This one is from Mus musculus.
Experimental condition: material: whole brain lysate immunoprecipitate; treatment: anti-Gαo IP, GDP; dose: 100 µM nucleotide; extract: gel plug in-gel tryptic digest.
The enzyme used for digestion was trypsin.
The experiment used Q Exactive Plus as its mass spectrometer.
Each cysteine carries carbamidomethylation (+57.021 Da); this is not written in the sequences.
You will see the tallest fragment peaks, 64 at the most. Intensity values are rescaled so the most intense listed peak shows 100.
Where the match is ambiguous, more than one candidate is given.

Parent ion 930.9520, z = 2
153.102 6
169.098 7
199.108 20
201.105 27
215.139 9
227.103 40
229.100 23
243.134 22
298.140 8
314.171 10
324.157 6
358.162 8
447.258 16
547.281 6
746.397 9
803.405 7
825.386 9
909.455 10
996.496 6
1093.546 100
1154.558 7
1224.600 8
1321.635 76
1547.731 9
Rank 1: LEAPEPMPSYAQMLQR (confidence 0.99)
Molecular formula: C81H129N21O25S2
Calculated mass: 1859.8910 Da
Mass error: -0.8 ppm
Share of listed intensity explained: 87%
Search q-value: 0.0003
Protein: Ceramide synthase 1 (Cers1, P27545)
Order taken from the database: L1-E2, P4-E5, P6-M7, A11-R16
Assignments: 169.098: internal AP; 199.108: internal PE-CO; 201.105: internal PM-CO; 215.139: a2+; 227.103: internal PE; 229.100: internal PM; 243.134: b2+; 298.140: internal EAP; 314.171: b3+; 324.157: internal PEP; 547.281: y9++; 746.397: y6+; 909.455: y7+; 996.496: y8+; 1093.546: y9+; 1321.635: y11+; 1547.731: y13+